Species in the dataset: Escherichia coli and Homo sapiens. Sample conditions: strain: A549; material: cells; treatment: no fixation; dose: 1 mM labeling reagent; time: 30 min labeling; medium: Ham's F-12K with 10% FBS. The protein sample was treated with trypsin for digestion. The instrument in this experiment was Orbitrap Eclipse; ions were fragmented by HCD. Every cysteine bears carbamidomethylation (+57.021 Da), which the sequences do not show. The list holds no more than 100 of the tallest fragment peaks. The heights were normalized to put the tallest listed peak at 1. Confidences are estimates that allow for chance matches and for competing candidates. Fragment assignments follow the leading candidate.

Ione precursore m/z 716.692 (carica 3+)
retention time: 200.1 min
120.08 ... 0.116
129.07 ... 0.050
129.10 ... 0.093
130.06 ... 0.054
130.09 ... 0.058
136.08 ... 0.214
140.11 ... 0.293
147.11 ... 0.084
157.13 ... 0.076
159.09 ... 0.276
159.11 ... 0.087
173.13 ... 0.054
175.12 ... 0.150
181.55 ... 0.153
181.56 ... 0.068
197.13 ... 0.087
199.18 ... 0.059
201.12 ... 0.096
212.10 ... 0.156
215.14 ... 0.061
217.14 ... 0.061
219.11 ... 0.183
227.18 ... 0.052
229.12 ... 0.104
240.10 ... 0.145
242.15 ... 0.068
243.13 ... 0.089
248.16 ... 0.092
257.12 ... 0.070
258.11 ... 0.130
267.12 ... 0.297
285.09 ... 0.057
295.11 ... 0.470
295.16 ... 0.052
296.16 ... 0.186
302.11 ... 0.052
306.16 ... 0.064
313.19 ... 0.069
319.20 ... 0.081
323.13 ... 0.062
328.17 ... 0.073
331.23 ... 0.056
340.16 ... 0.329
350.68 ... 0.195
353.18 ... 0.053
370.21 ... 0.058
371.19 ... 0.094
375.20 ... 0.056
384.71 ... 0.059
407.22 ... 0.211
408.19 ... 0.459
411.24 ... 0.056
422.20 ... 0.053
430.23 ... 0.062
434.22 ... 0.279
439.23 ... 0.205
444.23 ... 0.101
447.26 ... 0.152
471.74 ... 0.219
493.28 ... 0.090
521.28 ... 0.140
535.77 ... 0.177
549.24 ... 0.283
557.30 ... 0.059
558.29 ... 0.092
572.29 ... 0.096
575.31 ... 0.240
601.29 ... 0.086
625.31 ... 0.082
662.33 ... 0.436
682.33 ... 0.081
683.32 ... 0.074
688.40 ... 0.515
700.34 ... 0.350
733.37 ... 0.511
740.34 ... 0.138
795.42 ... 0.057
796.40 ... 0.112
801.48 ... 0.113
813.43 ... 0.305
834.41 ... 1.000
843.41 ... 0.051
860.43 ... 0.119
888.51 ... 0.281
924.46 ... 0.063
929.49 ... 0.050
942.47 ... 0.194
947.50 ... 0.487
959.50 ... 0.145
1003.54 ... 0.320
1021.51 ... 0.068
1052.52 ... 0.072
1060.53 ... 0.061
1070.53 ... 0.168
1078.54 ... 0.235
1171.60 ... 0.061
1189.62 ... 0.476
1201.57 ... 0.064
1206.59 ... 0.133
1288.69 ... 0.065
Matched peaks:
175.12 → y1+ +R
306.16 → y2+ +M
434.22 → y3+ +Q
549.24 → y4+ +D
662.33 → y5+ +L
733.37 → y6+ +A
834.41 → y7+ +T
947.50 → y8+ +L
1078.54 → y9+ +M
1206.59 → y10+ +Q
313.19 → b2+ +QK[Propionyl]
444.23 → b3+ +M
572.29 → b4+ +Q
700.34 → b5+ +Q
350.68 → b5++
813.43 → b6+ +L
407.22 → b6++
942.47 → b7+ +E
471.74 → b7++
1070.53 → b8+ +Q
535.77 → b8++
1201.57 → b9+ +M
601.29 → b9++
929.49 → y8-H2O+
1060.53 → y9-H2O+
296.16 → b2-NH3+
682.33 → b5-H2O+
683.32 → b5-NH3+
795.42 → b6-H2O+
796.40 → b6-NH3+
924.46 → b7-H2O+
1052.52 → b8-H2O+
197.13 → internal-LT-H2O
201.12 → internal-LD-CO
215.14 → internal-LT
229.12 → internal-LD
240.10 → internal-EQ-H2O
242.15 → internal-QL
243.13 → internal-LE
257.12 → internal-QQ
258.11 → internal-EQ
353.18 → internal-QLE-H2O
370.21 → internal-QQL
371.19 → internal-QLE
Assignment: QK[Propionyl]MQQLEQMLTALDQMR
Probability: 0.85
Mods: propionylation on K2
Chemical formula: C89H154N26O29S3
Monoisotopic mass: 2147.0537 Da
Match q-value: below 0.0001
Taxon: Homo sapiens
Observed mass: 2147.054 Da